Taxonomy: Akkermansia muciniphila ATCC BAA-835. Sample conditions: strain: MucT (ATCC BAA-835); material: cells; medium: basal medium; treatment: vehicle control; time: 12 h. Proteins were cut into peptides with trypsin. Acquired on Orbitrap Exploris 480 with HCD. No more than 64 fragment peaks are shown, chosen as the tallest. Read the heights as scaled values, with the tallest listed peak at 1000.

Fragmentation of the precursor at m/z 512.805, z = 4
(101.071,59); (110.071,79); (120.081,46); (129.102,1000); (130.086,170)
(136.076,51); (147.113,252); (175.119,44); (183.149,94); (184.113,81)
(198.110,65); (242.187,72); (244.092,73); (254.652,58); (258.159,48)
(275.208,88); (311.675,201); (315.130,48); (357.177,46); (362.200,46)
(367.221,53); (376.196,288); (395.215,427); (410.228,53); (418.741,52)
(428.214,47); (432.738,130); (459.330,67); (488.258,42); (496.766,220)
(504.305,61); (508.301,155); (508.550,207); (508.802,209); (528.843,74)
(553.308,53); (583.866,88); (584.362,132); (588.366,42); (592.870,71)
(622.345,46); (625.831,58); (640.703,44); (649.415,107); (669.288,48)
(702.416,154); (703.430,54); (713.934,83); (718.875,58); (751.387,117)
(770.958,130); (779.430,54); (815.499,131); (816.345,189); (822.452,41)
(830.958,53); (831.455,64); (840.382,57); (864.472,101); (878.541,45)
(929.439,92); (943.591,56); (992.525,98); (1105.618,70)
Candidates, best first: {"RTHLNELQLKINEALKK": 0.99}
PTMs: none | Chemical formula: C90H158N28O26 | Bonds covered: 15 of 16 | Species: Akkermansia muciniphila
Annotated peaks:
m/z 101.071: imm(Q)
m/z 110.071: imm(H)
m/z 129.102: y1-H2O+
m/z 130.086: y1-NH3+
m/z 147.113: y1+
m/z 198.110: b3++
m/z 242.187: LK internal
m/z 244.092: NE internal
m/z 254.652: b4++
m/z 258.159: b2+
m/z 275.208: y2+
m/z 311.675: b5++
m/z 315.130: NEA internal
m/z 357.177: LNE internal
m/z 367.221: a3+
m/z 376.196: b6++
m/z 395.215: b3+
m/z 428.214: INEA internal
m/z 432.738: b7++
m/z 459.330: y4+
m/z 488.258: b8-NH3++
m/z 496.766: b8++
m/z 508.301: b4+
m/z 508.550: precursor-NH3++++
m/z 508.802: precursor-NH3++++ 13C
m/z 528.843: y9++
m/z 553.308: b9++
m/z 583.866: y10-H2O++
m/z 584.362: y10-NH3++
m/z 588.366: y5+
m/z 592.870: y10++
m/z 622.345: b5+
m/z 649.415: y11++
m/z 702.416: y6+
m/z 713.934: y12++
m/z 751.387: b6+
m/z 770.958: y13++
m/z 815.499: y7+
m/z 822.452: b14-NH3++
m/z 830.958: b14++
m/z 831.455: b14++ 13C
m/z 864.472: b7+
m/z 943.591: y8+
m/z 992.525: b8+
m/z 1105.618: b9+